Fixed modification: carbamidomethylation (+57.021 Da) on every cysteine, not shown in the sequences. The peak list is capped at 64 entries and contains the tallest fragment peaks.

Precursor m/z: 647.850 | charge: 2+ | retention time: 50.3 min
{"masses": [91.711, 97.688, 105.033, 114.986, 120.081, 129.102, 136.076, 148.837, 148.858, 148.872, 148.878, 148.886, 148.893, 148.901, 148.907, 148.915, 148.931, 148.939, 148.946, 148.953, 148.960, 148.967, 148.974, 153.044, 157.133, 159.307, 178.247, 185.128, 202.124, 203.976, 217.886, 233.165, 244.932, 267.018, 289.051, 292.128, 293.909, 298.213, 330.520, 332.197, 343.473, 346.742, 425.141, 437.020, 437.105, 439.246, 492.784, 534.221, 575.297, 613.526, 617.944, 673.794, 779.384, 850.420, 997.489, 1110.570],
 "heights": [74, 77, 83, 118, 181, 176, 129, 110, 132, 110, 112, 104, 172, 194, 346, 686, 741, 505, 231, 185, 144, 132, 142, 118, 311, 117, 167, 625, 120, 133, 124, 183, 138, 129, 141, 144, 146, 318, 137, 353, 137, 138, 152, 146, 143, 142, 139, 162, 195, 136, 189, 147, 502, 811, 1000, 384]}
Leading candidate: LALFAGFQNWK
Est. probability: 99%
Modifications: none; Cleavages seen: 5 of 10; Precursor neutral mass: 1293.685 Da; Order not shown by the fragments: L1-A2, G6-F7, Q8-K11
Fragment assignments: 575.30 y4, 779.38 y6, 850.42 y7, 997.49 y8, 1110.57 y9, 185.13 b2, 298.21 b3, 129.10 y1-H2O, 157.13 a2, 332.20 int(ALF), 120.08 immonium F

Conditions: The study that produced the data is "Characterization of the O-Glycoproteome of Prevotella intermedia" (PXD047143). The biological material was derived from Prevotella intermedia ATCC 25611 = DSM 20706. Experimental condition: strain: ATCC 25611. The proteins had been digested by trypsin. Recorded on Orbitrap Fusion Lumos.